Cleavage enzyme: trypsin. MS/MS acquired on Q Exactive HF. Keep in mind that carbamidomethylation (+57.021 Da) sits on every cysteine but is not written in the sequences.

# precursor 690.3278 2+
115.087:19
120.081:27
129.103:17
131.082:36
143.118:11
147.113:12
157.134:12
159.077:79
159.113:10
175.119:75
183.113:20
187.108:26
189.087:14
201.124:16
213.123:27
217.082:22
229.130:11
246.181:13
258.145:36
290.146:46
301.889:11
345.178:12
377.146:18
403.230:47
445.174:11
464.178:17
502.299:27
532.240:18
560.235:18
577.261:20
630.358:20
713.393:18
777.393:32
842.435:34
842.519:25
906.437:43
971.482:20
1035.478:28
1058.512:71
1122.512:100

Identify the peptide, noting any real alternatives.
1) SAVSEEM[Oxidation]QVLDR, 0.99

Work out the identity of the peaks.
131.082 a2 | 159.077 b2 | 159.113 int(VS-28) | 175.119 y1 | 187.108 int(VS) | 189.087 int(SE-28) | 217.082 int(SE) | 258.145 b3 | 290.146 y2 | 345.178 b4 | 403.230 y3 | 502.299 y4 | 630.358 y5 | 713.393 y6-64 | 777.393 y6 | 842.435 y7-64 | 906.437 y7 | 971.482 y8-64 | 1035.478 y8 | 1058.512 y9-64 | 1122.512 y9

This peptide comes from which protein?
Collagen alpha-1(XXVII) chain B (col27a1b, A0A2B4SXQ8), residues 983 to 994.

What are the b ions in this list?
b2, b3 and b4.

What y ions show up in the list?
y1, y2, y3, y4, y5, y6, y7, y8 and y9.